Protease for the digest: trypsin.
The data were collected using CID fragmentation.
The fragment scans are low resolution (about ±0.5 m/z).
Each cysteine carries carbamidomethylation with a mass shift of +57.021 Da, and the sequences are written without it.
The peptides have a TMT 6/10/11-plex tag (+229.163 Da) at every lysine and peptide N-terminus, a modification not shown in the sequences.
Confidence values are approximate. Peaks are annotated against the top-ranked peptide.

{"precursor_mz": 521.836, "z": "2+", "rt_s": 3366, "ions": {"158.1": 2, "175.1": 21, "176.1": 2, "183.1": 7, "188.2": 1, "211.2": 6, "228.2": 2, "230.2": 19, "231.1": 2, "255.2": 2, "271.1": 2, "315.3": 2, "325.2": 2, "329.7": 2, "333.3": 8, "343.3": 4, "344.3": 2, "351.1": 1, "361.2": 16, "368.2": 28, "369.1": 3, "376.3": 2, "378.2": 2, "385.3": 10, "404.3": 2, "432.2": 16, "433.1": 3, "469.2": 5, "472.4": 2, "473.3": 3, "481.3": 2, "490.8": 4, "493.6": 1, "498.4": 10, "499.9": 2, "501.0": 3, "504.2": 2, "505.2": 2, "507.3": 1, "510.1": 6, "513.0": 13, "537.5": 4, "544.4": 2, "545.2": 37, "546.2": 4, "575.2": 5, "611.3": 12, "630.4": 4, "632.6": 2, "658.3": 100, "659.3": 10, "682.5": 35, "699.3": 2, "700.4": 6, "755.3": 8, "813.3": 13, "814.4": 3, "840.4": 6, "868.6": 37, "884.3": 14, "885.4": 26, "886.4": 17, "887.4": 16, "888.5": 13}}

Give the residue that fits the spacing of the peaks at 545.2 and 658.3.
A difference of 113.1 is observed; it matches leucine or isoleucine (L/I), residue mass 113.1.

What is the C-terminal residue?
Residue: arginine (R).

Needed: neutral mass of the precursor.
A neutral mass of 1041.657 Da follows from (m/z − 1.00728) × 2.

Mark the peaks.
658.3: b4
868.6: b6
545.2: b3
682.5: y6
368.2: y3-NH3
175.1: y1
432.2: b2
361.2: b1
513.0: prec-H2O 2+
611.3: y5
385.3: y3
498.4: y4
659.3: b4 iso1
755.3: b5
333.3: a1
630.4: a4
546.2: b3 iso1
369.1: y3-NH3 iso1
433.1: b2 iso1
404.3: a2
481.3: y4-NH3
158.1: y1-NH3
271.1: y2-NH3

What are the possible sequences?
MALLPIR
Confidence: 0.99